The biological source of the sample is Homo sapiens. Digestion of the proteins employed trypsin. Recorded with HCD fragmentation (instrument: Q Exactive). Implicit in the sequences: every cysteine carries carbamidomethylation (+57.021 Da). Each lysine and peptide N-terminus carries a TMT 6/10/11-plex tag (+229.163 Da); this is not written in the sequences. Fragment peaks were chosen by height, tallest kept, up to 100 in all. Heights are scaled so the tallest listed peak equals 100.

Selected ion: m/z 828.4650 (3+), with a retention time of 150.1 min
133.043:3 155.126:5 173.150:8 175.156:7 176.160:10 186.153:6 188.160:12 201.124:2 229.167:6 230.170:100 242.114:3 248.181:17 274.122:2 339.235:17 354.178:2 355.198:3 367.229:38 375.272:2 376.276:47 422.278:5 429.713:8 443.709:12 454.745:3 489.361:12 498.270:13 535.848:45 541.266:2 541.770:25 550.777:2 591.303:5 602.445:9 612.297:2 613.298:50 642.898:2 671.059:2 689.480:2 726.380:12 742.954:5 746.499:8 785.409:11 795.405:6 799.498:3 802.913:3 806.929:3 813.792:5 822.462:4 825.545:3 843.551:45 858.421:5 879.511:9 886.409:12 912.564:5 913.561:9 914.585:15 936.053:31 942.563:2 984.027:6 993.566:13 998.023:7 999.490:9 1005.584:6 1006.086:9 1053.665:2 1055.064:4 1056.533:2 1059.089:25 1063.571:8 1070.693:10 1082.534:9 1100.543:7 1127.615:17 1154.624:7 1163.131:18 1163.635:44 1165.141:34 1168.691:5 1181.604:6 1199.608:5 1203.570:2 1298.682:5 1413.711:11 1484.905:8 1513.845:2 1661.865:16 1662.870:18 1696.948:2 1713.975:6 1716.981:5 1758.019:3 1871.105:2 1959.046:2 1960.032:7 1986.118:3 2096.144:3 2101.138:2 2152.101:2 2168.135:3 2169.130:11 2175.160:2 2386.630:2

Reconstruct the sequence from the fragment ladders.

The neutral mass is 2482.373 Da for the 3+ precursor at m/z 828.4650.

Reading from the C-terminal end, the y series starts at water plus a proton (19.018):
y1 376.276: +357.258 = K(+229.16)
y2 489.361: +113.085 = L/I
y3 602.445: +113.084 = L/I
y4 689.480: +87.035 = S
y5 746.499: +57.019 = G
y6 843.551: +97.052 = P
y7 914.585: +71.034 = A
y8 1070.693: +156.108 = R
y? 1484.905: +414.212 = a stretch of undetermined residues
y? 1758.019: +273.114 = a gap that may be C(+57.02) + L/I, or S + W (this step gives no order)
y? 1871.105: +113.086 = L/I
y? 1986.118: +115.013 = D
Last y ion to whole peptide (MH+): 497.26 = a gap that may be H + M, after taking off the terminal +229.16 (this step gives no order)

b ladder from the N-terminus, baseline proton = 1.007:
b1 367.229: +366.222 = H with the terminal +229.16
b2 498.270: +131.041 = M
b3 613.298: +115.028 = D
b4 726.380: +113.082 = L/I
b5 886.409: +160.029 = C(+57.02)
b6 999.490: +113.081 = L/I
b7 1100.543: +101.053 = T
b8 1199.608: +99.065 = V
b9 1298.682: +99.074 = V
b10 1413.711: +115.029 = D

HMDLCLTVVDRAPGSLIK matches; calculated mass 2482.381 Da. These steps cannot tell L from I.

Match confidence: secure, 99%
Assigned peaks:
230.170  intact tag
613.298  b3
376.276  y1
535.848  y8++
843.551  y6
367.229  b1
936.053  y15++
1059.089  y17++
541.770  b7-H2O++
339.235  a1
914.585  y7
993.566  y16++
498.270  b2
489.361  y2
726.380  b4
886.409  b5
443.709  b5++
1413.711  b10
785.409  b11++
1070.693  y8
999.490  b6
879.511  y14++
602.445  y3
1082.534  b7-H2O
1484.905  y12
746.499  y5
998.023  b16++
1100.543  b7
1181.604  b8-H2O
422.278  y6++
1298.682  b9
742.954  y12++
591.303  b8-H2O++
1168.691  y9-NH3
858.421  a5
1199.608  b8
822.462  prec-H2O+++
133.043  Imm-C(cam)
1986.118  y16
242.114  internal PGS
1758.019  y14
825.545  y6-H2O
799.498  y13++
355.198  internal PGSL
689.480  y4
201.124  internal TV
550.777  b7++
274.122  internal LC
642.898  y10++
1871.105  y15
1053.665  y8-NH3